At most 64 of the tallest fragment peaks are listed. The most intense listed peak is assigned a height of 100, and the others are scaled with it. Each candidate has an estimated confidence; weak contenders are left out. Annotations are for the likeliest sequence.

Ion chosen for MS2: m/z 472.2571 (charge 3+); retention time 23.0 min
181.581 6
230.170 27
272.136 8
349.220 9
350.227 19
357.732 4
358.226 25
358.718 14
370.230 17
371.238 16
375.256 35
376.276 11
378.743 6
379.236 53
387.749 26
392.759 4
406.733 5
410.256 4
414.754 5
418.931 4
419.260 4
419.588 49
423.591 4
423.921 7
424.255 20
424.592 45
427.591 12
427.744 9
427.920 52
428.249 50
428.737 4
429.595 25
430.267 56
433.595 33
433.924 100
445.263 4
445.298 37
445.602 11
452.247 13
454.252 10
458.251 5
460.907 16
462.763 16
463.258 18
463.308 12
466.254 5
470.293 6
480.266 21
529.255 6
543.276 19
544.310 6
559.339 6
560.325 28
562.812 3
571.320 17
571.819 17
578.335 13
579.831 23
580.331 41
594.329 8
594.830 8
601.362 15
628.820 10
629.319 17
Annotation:
ion	m/z
y1 +K(+229.16)	376.28
y2 +S	463.31
y3 +D	578.34
b1 +(+229.16)-Q	358.23
y2-H2O	445.30
y3-H2O	560.33
y4-H2O++	358.72
b4-H3PO4++	370.23
b5-H3PO4++	427.74
parent-H2O+++	466.25
whole tag	230.17
First choice: (+229.16)-QS(+79.97)RRDSK(+229.16)
How sure: 0.45
Lower-ranked matches: (+229.16)-QSRRDS(+79.97)K(+229.16) - 0.45
Positional isomers that this scan does not fully resolve.

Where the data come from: The sample analysed here came from Plasmodium falciparum 3D7. The sample: strain: 3D7 DiCre PP7-HA:loxP; material: schizonts (saponin-lysed parasite pellet); medium: RPMI 1640 with Albumax II in human erythrocytes; extract: SMOAC phosphopeptide enrichment, basic reversed-phase fractionation; tmt channels: vehicle (DMSO) vs rapamycin-induced PP7 disruption, 5 each; fraction: fraction 4. Protein cleavage by trypsin. Acquisition details: instrument Orbitrap Eclipse, fragmentation CID.